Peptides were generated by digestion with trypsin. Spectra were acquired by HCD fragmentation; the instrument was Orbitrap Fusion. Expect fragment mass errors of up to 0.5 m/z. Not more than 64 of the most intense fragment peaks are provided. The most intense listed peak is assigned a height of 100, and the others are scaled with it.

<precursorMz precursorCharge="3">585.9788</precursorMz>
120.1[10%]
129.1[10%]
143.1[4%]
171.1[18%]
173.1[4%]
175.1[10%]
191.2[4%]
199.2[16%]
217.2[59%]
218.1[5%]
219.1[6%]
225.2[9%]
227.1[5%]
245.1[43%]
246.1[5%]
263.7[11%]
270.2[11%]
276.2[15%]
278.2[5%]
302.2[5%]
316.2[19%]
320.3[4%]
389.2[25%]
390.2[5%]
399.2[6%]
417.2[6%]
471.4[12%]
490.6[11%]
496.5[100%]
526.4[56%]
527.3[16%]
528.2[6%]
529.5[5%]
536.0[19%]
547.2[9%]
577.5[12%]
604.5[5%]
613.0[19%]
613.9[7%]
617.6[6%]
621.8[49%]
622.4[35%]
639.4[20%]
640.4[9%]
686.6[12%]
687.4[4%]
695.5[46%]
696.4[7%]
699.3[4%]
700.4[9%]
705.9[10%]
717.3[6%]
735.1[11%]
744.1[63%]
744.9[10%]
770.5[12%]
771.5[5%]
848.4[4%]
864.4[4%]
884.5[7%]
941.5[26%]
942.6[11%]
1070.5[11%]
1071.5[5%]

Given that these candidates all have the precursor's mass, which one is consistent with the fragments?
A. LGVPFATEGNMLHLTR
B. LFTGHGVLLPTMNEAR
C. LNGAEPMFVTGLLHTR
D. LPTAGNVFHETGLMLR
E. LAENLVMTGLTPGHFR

Answer: A
The counts of b and y ions that match are 19 for A, 5 for B, 9 for C, 4 for D and 5 for E.

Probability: 99%
Fragment matches:
m/z 120.1: imm(F)
m/z 143.1: a2+
m/z 171.1: b2+
m/z 175.1: y1+
m/z 263.7: y4++
m/z 270.2: b3+
m/z 276.2: y2+
m/z 320.3: y5++
m/z 389.2: y3+
m/z 390.2: y3+ isotope
m/z 399.2: b8-H2O++
m/z 471.4: y8++
m/z 496.5: y13+++
m/z 526.4: y4+
m/z 527.3: y4+ isotope
m/z 536.0: y9++
m/z 577.5: y10-H2O++
m/z 613.0: y11-H2O++
m/z 621.8: y11++
m/z 639.4: y5+
m/z 640.4: y5+ isotope
m/z 686.6: y12-H2O++ or b7+
m/z 695.5: y12++
m/z 735.1: y13-H2O++
m/z 744.1: y13++
m/z 770.5: y6+
m/z 771.5: y6+ isotope
m/z 884.5: y7+
m/z 941.5: y8+
m/z 942.6: y8+ isotope
m/z 1070.5: y9+
m/z 1071.5: y9+ isotope